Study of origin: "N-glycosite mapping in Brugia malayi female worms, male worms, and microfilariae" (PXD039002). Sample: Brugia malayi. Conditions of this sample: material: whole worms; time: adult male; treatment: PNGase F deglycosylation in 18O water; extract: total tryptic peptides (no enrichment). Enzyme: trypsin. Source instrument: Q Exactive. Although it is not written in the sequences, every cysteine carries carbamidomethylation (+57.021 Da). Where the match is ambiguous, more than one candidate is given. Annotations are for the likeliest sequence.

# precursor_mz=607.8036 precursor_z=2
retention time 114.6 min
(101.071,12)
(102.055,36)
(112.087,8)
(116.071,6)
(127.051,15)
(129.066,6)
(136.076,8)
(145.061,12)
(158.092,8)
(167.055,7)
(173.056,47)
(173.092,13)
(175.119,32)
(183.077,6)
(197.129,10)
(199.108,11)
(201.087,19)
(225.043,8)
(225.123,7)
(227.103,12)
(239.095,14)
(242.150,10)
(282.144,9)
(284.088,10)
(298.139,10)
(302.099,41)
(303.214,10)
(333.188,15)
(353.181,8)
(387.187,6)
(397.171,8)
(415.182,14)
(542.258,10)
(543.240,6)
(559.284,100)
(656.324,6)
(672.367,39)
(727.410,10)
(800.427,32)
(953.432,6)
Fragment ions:
175.119	y1
333.188	y3
559.284	y5
672.367	y6
800.427	y7
173.056	b2
302.099	b3
415.182	b4
543.240	b5
656.324	b6
158.092	y1-NH3
542.258	y5-NH3
284.088	b3-H2O
397.171	b4-H2O
145.061	a2
387.187	a4
173.092	internal EA-CO
183.077	internal EA-H2O
199.108	internal PE-CO
201.087	internal EA
227.103	internal PE
242.150	internal LQ
298.139	internal PEA
101.071	immonium Q
102.055	immonium E
112.087	immonium R-NH3
What it could be:
* GDELQIPEASR - high, 99%
Molecular formula: C50H83N15O20; Mass error: -1.0 ppm; Cleavages seen: 7 of 10; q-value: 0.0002; Protein: Haloacid dehalogenase-like hydrolase domain-containing protein 2 (Bm4901, A0A0H5S4Y8); Taxon: Brugia malayi; Residues the ladder does not order: G1-D2, P7-E8, A9-S10